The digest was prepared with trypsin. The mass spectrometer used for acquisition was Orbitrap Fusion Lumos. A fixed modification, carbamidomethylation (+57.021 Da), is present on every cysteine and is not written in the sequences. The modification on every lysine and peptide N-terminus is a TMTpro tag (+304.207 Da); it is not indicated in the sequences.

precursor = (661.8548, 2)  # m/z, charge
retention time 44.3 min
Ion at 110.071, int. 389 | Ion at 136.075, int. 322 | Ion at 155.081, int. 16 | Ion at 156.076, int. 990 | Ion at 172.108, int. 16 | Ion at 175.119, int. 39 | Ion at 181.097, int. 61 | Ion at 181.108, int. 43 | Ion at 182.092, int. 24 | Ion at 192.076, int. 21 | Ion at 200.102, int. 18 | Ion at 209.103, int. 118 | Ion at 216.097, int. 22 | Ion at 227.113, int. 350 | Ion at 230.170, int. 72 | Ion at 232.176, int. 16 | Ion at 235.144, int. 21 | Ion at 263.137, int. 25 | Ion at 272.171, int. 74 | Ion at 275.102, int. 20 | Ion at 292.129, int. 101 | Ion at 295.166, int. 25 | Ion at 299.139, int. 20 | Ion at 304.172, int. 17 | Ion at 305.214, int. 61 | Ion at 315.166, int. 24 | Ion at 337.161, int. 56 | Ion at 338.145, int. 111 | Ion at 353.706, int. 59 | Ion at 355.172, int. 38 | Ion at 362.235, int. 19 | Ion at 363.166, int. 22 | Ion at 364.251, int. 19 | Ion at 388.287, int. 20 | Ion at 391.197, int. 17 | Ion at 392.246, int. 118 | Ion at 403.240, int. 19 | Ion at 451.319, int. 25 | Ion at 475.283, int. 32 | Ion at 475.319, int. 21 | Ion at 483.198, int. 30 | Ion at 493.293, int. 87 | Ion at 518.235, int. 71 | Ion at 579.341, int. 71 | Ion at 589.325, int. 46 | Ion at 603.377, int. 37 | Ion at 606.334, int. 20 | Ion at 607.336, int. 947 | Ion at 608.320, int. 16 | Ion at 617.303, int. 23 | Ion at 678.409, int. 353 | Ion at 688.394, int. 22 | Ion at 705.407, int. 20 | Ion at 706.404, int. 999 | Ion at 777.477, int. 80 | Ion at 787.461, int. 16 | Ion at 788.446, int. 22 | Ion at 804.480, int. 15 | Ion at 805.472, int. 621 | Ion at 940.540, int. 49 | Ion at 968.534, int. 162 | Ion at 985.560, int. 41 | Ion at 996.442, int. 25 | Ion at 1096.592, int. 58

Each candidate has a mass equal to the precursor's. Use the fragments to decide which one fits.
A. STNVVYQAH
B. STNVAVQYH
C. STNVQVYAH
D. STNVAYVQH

A, which is STNVVYQAH. Count the b and y ions that match: 12 for A, 6 for B, 8 for C and 6 for D.

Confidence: almost certain
Matched peaks: 706.404 b4, 156.076 y1, 607.336 b3, 805.472 b5, 110.071 H immonium, 678.409 a4, 227.113 y2, 136.075 Y immonium, 968.534 b6, 209.103 y2-H2O, 392.246 b1, 338.145 y3-NH3, 292.129 int. YQ, 493.293 b2, 777.477 a5, 579.341 a3, 518.235 y4, 305.214 intact tag, 1096.592 b7, 337.161 y3-H2O, 940.540 a6, 589.325 b3-H2O, 355.172 y3, 475.283 b2-H2O, 263.137 int. VY, 315.166 int. TNV, 617.303 y5, 788.446 b5-NH3, 216.097 int. TN, 688.394 b4-H2O, 363.166 int. YQA, 235.144 int. VY-CO, 364.251 a1, 200.102 int. QA, 391.197 int. VYQ, 787.461 b5-H2O, 172.108 int. QA-CO